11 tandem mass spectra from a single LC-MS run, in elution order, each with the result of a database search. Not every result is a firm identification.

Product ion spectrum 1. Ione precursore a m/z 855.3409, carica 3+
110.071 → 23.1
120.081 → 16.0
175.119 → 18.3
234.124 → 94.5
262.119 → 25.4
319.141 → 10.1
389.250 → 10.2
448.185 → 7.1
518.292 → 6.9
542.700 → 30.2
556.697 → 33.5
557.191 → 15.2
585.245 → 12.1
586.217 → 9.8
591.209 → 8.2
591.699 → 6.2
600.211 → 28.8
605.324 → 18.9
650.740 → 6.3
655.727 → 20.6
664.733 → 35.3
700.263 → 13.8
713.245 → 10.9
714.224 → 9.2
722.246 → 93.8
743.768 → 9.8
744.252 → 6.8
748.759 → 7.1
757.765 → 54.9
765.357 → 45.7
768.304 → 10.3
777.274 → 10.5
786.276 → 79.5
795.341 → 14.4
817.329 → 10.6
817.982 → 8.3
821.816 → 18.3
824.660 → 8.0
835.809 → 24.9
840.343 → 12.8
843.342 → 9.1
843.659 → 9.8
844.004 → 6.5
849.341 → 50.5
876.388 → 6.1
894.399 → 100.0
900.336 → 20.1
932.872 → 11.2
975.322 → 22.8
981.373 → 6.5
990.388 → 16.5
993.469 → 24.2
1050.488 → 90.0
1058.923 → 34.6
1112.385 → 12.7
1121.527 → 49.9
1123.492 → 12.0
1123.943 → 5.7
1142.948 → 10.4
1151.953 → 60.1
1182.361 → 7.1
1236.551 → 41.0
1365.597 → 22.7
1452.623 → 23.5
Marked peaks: 894.399 [y7+], 234.124 [a2+], 722.246 [b12++], 1050.488 [y9+], 786.276 [b14++], 1151.953 [y20++], 757.765 [b13++], 849.341 [parent-H2O+++], 1121.527 [y10+], 765.357 [y6+], 1236.551 [y11+], 664.733 [b11++], 1058.923 [y18++], 556.697 [b9++], 600.211 [b10++], 262.119 [b2+], 835.809 [b15++], 993.469 [y8+], 1452.623 [y13+], 110.071 [imm H], 975.322 [b8+], 1365.597 [y12+], 655.727 [b11-H2O++], 900.336 [b16++], 605.324 [y5+], 175.119 [y1+], 990.388 [y17++], 120.081 [imm F], 795.341 [y14++], 700.263 [b6+], 1112.385 [b9+], 585.245 [b5+], 932.872 [y16++], 713.245 [b12-H2O++], 817.329 [y21+++], 777.274 [b14-H2O++], 1142.948 [y20-H2O++], 768.304 [y20+++], 389.250 [y3+], 319.141 [b3+], 591.209 [b10-H2O++], 448.185 [b4+], 748.759 [b13-H2O++], 518.292 [y4+], 981.373 [y17-H2O++], 876.388 [y7-H2O+]
Call: [+57.0215]-GFGEHDC[+57.0215]DHSEDAGVEC[+57.0215]SETIR
Estimated probability: 0.70
Next best: other, probability 0.30

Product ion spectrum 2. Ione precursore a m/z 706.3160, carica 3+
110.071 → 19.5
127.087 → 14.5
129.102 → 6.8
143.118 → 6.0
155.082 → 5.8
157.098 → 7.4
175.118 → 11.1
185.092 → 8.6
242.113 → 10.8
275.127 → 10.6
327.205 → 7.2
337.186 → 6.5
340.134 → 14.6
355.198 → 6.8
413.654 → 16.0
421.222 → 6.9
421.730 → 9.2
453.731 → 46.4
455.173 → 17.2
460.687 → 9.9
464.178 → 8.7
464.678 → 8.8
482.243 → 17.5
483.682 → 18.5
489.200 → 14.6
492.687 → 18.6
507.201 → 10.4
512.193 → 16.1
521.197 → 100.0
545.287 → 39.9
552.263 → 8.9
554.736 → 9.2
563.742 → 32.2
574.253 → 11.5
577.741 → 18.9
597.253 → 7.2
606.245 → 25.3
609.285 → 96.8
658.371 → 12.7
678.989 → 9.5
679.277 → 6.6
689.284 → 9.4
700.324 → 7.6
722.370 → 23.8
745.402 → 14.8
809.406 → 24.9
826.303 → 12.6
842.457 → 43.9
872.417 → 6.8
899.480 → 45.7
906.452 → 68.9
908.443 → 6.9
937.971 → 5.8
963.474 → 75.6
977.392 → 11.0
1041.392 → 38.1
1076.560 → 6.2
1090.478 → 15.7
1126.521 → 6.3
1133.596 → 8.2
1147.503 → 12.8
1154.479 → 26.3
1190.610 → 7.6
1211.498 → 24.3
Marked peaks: 521.197 [b9++], 609.285 [y5+], 963.474 [y9+], 906.452 [y8+], 453.731 [y8++], 899.480 [y9-CH4SO+], 842.457 [y8-CH4SO+], 545.287 [y5-CH4SO+], 1041.392 [b9+], 1154.479 [b10+], 606.245 [b11++], 809.406 [y7+], 1211.498 [b11+], 722.370 [y6+], 110.071 [imm H], 577.741 [b10++], 492.687 [b8++], 483.682 [b8-H2O++], 482.243 [y9++], 455.173 [b7-H2O++], 512.193 [b9-H2O++], 413.654 [b6++], 745.402 [y7-CH4SO+], 127.087 [int. GP-CO], 658.371 [y6-CH4SO+], 826.303 [b6+], 175.118 [y1+], 242.113 [int. GPS], 275.127 [b2+], 689.284 [b13-H2O++], 421.730 [y8-CH4SO++], 552.263 [y4+], 464.678 [b7++ 13C], 464.178 [b7++], 185.092 [int. PS], 1133.596 [y11+], 700.324 [parent-H2O+++], 1190.610 [y12+], 157.098 [int. PS-CO], 597.253 [b11-H2O++], 421.222 [y3+], 355.198 [int. LGPS], 1076.560 [y10+], 155.082 [int. GP]
Call: HHQM[+31.9898]EMTGGLGPSIGMVM[+15.9949]R
Estimated probability: 0.50
Next best: HHQMEM[+31.9898]TGGLGPSIGMVM[+15.9949]R, probability 0.35; other, probability 0.15

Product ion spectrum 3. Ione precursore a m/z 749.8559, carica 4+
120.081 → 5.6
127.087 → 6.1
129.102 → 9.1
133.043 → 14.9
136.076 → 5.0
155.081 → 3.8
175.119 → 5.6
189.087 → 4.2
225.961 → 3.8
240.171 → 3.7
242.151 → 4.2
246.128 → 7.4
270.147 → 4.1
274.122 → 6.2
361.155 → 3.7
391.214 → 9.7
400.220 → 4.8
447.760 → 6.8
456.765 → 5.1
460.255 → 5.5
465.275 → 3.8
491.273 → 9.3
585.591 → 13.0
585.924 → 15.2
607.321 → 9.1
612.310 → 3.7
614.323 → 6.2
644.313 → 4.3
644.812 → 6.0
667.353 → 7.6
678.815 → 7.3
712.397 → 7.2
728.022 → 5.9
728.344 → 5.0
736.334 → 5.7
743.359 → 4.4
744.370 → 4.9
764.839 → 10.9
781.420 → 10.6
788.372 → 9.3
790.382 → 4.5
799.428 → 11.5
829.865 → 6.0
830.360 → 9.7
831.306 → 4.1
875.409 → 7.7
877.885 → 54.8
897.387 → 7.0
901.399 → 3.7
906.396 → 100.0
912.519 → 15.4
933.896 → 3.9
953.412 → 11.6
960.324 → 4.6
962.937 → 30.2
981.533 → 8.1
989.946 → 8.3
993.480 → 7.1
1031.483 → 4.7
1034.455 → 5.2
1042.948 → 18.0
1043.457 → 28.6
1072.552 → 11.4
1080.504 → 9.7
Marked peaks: 906.396 [y17++], 877.885 [y16++], 962.937 [y18++], 1043.457 [y19++ 13C], 1042.948 [y19++], 912.519 [b10+], 585.924 [y16+++ 13C], 133.043 [imm C(cam)], 585.591 [y16+++], 799.428 [b9+], 1072.552 [b11+], 764.839 [y14++], 781.420 [b9-H2O+], 391.214 [b9-H2O++], 788.372 [y7+], 875.409 [y8+], 246.128 [int. LC[+57.0215]-CO], 678.815 [y12++], 712.397 [b8+], 897.387 [y17-H2O++], 447.760 [b10-H2O++], 274.122 [int. LC[+57.0215]], 127.087 [int. GP-CO], 736.334 [y13++], 175.119 [y1+], 1034.455 [y19-NH3++], 456.765 [b10++], 400.220 [b9++], 1031.483 [y10+], 242.151 [int. VAA], 189.087 [b2+], 155.081 [int. GP], 361.155 [int. SLC[+57.0215]]
Call: TSGKPVAASLC[+57.0215]IGPEGDMH[+57.0215]GVSPGEC[+57.0215]AVR
Estimated probability: 0.65
Next best: TSGKPVAASLC[+57.0215]IGPEGDM[+57.0215]HGVSPGEC[+57.0215]AVR, probability 0.05; other, probability 0.30

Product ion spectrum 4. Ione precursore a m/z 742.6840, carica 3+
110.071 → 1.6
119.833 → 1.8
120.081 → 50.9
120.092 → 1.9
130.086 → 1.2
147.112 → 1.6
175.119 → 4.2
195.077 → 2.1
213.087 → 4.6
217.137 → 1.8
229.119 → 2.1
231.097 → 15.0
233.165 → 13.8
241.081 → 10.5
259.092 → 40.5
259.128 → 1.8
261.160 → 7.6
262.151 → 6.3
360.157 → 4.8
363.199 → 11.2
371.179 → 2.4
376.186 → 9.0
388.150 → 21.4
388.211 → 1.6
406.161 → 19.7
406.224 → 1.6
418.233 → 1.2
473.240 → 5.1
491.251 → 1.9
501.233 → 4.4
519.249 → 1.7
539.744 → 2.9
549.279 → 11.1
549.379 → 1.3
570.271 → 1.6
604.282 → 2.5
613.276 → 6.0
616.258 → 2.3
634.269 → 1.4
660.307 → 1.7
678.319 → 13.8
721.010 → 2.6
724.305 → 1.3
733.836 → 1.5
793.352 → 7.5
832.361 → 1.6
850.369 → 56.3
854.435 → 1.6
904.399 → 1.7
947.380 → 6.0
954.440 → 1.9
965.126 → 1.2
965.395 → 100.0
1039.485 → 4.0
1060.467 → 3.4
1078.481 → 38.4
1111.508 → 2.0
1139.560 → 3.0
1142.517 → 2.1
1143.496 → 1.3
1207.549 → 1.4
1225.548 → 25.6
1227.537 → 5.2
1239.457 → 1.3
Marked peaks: 1139.560 [y11+], 604.282 [y6+], 371.179 [y7++], 1142.517 [b11+], 954.440 [b9+], 570.271 [y11++], 110.071 [imm H], 147.112 [y1+], 854.435 [y8+], 130.086 [y1-NH3+], 418.233 [y4+]
Call: AADM[+15.9949]EHLGIMGPMIHADVGDK picked at isotope +2
Estimated probability: 0.30
Next best: AADMEHLGIM[+15.9949]GPMIHADVGDK picked at isotope +2, probability 0.25; other, probability 0.45

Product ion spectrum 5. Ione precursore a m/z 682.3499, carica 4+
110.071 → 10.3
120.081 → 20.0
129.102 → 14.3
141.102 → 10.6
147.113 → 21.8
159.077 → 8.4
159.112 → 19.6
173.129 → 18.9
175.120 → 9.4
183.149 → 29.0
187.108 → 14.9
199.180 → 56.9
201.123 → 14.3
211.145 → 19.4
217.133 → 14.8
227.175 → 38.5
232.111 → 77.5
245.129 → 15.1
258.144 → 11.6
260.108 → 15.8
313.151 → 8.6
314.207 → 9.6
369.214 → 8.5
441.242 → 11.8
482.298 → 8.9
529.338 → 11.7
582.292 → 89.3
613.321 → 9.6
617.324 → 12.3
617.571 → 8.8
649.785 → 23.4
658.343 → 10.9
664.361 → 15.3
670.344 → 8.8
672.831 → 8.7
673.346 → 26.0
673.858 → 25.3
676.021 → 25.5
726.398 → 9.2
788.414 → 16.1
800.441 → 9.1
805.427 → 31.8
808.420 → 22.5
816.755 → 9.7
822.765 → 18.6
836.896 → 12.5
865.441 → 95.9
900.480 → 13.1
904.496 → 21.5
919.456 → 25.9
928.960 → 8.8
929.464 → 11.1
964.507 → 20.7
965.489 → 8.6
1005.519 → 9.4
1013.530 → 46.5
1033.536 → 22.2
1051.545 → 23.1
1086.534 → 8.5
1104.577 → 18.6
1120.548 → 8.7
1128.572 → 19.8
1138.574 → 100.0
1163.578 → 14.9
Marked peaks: 232.111 [a2+], 1013.530 [y17++], 676.021 [y17+++], 120.081 [imm F], 1128.572 [y19++], 822.765 [y21+++], 260.108 [b2+], 900.480 [y15++], 617.324 [y21++++], 110.071 [imm H], 175.120 [y1+], 617.571 [y21++++ 13C]
Call: C[+57.0215]VPLTEPESNFNALHNHLLQHVR picked at isotope +1
Estimated probability: 0.60
Next best: other, probability 0.40

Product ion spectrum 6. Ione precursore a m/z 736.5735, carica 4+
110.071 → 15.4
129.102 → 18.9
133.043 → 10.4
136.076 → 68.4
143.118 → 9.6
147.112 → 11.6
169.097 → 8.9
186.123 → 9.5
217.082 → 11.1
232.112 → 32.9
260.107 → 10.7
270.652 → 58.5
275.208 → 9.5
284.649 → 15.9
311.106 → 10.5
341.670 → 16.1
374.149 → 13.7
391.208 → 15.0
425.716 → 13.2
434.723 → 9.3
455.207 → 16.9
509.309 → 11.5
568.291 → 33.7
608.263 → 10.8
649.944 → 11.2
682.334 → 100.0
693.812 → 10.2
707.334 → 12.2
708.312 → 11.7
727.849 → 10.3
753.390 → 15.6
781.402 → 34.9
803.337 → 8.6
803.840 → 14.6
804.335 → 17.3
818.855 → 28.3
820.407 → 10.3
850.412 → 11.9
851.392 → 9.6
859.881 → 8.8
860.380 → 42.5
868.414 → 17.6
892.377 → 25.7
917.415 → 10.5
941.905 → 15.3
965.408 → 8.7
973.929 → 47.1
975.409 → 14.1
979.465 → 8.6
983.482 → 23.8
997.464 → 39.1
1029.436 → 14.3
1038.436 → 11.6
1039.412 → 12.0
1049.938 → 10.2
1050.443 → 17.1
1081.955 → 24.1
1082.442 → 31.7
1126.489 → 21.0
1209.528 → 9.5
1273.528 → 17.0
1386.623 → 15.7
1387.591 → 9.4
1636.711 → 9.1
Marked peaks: 682.334 [b6+], 136.076 [imm Y], 973.929 [b16++], 997.464 [b9+], 781.402 [b7+], 568.291 [b5+], 892.377 [y14++], 1081.955 [y17++], 1126.489 [y9+], 129.102 [y1-H2O+], 868.414 [y7+], 455.207 [b4+], 341.670 [b6++], 284.649 [b5++], 753.390 [y6+], 110.071 [imm H], 391.208 [b7++], 1029.436 [b17-H2O++], 425.716 [b8-H2O++], 850.412 [b8-H2O+], 1038.436 [b17++], 147.112 [y1+], 509.309 [y4+], 217.082 [int. SE], 275.208 [y2+], 434.723 [b8++], 965.408 [b16-NH3++], 979.465 [b9-H2O+]
Call: HIM[+15.9949]GINVSEYMSYLM[+31.9898]EEDEDAYKK
Estimated probability: 0.55
Next best: HIM[+15.9949]GINVSEYM[+31.9898]SYLMEEDEDAYKK, probability 0.30; other, probability 0.15

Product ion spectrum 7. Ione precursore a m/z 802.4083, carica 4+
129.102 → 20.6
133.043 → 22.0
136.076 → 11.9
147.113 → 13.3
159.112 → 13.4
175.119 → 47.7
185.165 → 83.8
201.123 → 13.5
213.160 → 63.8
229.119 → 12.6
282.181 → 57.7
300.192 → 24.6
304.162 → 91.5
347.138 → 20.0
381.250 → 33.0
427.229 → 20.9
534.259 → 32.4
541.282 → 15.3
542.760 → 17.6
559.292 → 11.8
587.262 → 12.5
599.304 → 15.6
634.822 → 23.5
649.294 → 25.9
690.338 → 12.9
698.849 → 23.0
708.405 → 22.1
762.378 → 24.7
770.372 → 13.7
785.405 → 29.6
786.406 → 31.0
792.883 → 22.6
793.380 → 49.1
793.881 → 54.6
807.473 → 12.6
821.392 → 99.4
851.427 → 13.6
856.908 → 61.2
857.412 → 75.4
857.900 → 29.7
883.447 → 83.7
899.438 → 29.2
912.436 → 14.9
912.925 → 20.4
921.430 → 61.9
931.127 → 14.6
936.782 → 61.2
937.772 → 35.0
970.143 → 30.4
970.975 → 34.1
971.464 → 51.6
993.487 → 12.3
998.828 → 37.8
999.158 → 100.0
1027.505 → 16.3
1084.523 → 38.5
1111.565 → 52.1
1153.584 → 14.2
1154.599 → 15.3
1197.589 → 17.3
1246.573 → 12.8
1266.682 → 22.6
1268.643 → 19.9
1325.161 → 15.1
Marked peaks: 999.158 [y29+++ 13C], 821.392 [y16++], 185.165 [a2+], 883.447 [y26+++], 857.412 [b8+], 213.160 [b2+], 921.430 [y18++], 856.908 [y17++], 936.782 [y27+++], 282.181 [b3-H2O+], 1111.565 [y22++], 175.119 [y1+], 1084.523 [y10+], 998.828 [y29+++], 970.975 [y19++], 381.250 [b4-H2O+], 534.259 [y5+], 899.438 [y8+], 649.294 [y6+], 762.378 [y7+], 300.192 [b3+], 634.822 [y12++], 698.849 [y13++], 792.883 [y15++], 1266.682 [b12+], 133.043 [imm C(cam)], 427.229 [int. PSNK], 912.925 [y18-NH3++], 347.138 [int. SVC[+57.0215]], 1268.643 [y12+], 542.760 [y10++], 1197.589 [y11+], 1027.505 [y9+], 599.304 [y11++], 541.282 [b5-H2O+], 1154.599 [b23++], 912.436 [y18-H2O++], 1153.584 [b11+], 201.123 [int. LS], 690.338 [y13-NH3++], 229.119 [int. VE], 559.292 [b5+]
Call: VLSVC[+57.0215]PSNKPAIVEAGGMQALGQHLN[+0.9840]GSSQR
Estimated probability: 0.99

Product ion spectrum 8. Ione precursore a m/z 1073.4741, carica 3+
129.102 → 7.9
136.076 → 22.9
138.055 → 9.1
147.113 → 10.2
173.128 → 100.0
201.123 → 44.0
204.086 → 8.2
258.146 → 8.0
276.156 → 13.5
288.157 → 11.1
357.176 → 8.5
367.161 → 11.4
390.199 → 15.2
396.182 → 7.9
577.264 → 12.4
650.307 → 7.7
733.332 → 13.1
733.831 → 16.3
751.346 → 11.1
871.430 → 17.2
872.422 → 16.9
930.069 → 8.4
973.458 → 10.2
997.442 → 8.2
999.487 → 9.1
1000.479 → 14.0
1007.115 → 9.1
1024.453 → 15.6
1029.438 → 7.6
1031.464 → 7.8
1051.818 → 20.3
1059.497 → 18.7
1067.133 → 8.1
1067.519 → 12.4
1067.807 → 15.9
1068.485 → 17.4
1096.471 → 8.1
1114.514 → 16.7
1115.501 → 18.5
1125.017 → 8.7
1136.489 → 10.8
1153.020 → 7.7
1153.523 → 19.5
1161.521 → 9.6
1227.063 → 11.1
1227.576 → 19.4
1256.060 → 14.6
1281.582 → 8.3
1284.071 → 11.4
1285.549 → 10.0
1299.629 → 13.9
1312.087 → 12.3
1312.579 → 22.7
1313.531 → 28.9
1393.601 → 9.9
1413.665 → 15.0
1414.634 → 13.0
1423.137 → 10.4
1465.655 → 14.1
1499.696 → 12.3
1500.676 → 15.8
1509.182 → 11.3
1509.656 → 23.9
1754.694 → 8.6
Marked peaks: 173.128 [a2+], 201.123 [b2+], 1509.656 [y31++], 136.076 [imm Y], 1312.579 [y27++], 1153.523 [y23++], 1227.576 [y24++ 13C], 1059.497 [y21++], 1115.501 [y10+], 871.430 [y8+], 1067.807 [parent-NH3+++], 1500.676 [y14+], 390.199 [y3+], 1413.665 [y13+], 1000.479 [y9+], 1299.629 [y12+], 276.156 [y2+], 577.264 [b6-H2O+], 1284.071 [y26++], 288.157 [b3+], 1227.063 [y24++], 147.113 [y1+], 1125.017 [y22++], 357.176 [b4-H2O+], 258.146 [y2-H2O+], 129.102 [y1-H2O+], 650.307 [y12++]
Call: TVSSGYGGGM[+15.9949]GMGGGGFELSNALDQ[+0.9840]SSGHLNEK
Estimated probability: 0.40
Next best: TVSSGYGGGM[+15.9949]GMGGGGFELSN[+0.9840]ALDQSSGHLNEK, probability 0.35; TVSSGYGGGM[+15.9949]GMGGGGFELSNALDQSSGHLN[+0.9840]EK, probability 0.10; TVSSGYGGGMGM[+15.9949]GGGGFELSNALDQ[+0.9840]SSGHLNEK, probability 0.10

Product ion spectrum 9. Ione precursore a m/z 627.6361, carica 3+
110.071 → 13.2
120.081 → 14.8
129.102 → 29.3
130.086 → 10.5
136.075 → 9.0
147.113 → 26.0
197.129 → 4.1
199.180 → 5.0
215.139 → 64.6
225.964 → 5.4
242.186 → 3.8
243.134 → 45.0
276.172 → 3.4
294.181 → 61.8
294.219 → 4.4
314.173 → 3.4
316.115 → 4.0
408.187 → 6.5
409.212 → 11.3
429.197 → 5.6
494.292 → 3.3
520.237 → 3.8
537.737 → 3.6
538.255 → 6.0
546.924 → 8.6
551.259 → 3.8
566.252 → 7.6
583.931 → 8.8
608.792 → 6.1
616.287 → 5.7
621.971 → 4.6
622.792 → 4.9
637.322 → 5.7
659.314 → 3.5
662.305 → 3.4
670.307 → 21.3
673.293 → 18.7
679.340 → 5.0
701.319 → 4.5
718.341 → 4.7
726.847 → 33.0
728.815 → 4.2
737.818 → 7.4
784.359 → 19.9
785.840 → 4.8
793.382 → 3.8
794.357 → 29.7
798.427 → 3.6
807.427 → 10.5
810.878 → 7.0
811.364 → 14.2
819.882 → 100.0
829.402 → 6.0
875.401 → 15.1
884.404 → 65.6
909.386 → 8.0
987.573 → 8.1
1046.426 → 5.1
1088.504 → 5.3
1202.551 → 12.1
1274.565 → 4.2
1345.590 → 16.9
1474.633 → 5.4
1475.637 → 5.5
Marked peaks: no assignments
Call: no peptide assigned

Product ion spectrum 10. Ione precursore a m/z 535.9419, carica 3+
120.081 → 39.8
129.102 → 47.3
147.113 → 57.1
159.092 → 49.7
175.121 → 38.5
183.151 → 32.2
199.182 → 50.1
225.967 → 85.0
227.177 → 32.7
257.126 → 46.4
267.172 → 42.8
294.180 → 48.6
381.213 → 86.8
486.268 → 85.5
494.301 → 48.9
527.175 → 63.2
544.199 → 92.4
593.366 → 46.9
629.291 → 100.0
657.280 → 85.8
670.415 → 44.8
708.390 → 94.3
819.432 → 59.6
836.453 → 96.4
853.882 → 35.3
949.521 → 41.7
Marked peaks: 629.291 [a6+], 836.453 [y7+], 708.390 [y6+], 544.199 [b5+], 381.213 [y3+], 657.280 [b6+], 527.175 [b5-NH3+], 819.432 [y7-NH3+], 147.113 [y1+], 199.182 [int. LL-CO], 494.301 [y4+], 294.180 [y2+], 129.102 [y1-H2O+], 593.366 [y5+], 257.126 [b2+], 949.521 [y8+], 120.081 [imm F], 227.177 [int. LL]
Call: [+57.0215]-AQDDGLLQDVISFK
Estimated probability: 0.70
Next best: other, probability 0.30

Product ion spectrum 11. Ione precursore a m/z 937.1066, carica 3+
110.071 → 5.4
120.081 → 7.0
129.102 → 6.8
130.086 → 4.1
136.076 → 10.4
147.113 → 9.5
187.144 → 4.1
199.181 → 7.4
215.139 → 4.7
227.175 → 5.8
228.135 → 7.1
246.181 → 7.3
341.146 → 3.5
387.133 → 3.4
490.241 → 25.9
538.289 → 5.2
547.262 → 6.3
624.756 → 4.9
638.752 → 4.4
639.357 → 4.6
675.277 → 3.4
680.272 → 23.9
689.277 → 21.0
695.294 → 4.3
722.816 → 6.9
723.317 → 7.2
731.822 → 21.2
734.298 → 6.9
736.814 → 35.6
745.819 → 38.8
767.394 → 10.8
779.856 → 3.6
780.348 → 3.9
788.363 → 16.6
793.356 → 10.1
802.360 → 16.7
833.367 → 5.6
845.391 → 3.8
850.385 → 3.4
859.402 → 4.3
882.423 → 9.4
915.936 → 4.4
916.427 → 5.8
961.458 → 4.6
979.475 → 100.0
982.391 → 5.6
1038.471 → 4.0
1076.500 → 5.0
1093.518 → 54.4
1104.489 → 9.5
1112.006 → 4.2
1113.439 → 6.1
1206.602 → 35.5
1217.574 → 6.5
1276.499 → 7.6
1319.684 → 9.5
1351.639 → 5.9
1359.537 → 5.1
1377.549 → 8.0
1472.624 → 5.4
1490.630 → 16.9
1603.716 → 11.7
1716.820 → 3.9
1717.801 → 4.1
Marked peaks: 979.475 [y8+], 1093.518 [y9+], 745.819 [b12++], 736.814 [b12-H2O++], 1206.602 [y10+], 490.241 [y8++], 680.272 [b11-H2O++], 689.277 [b11++], 1490.630 [b12+], 802.360 [b13++], 1603.716 [b13+], 767.394 [y6+], 136.076 [imm Y], 793.356 [b13-H2O++], 147.113 [y1+], 1319.684 [y11+], 882.423 [y7+], 1377.549 [b11+], 1276.499 [b10+], 199.181 [int. LI-CO], 246.181 [y2+], 228.135 [int. LN], 734.298 [int. PDQTYE], 129.102 [y1-H2O+], 547.262 [y9++], 1113.439 [b9+], 227.175 [int. LI], 982.391 [b8+], 110.071 [imm H], 1472.624 [b12-H2O+], 538.289 [y4+], 1359.537 [b11-H2O+], 1076.500 [y9-NH3+], 215.139 [int. LT], 961.458 [y8-H2O+], 638.752 [b10++], 187.144 [int. LT-CO], 130.086 [y1-NH3+], 341.146 [int. PDQ], 387.133 [b3+], 850.385 [b14-NH3++]
Call: C[+39.9949]KDDELTHMYTLILNPDQTYEVK
Estimated probability: 0.70
Next best: other, probability 0.30

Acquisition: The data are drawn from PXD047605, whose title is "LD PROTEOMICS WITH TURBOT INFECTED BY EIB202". Sample: Scophthalmus maximus. The sample was digested using trypsin. The spectra come from Q Exactive HF, and fragmentation was by HCD.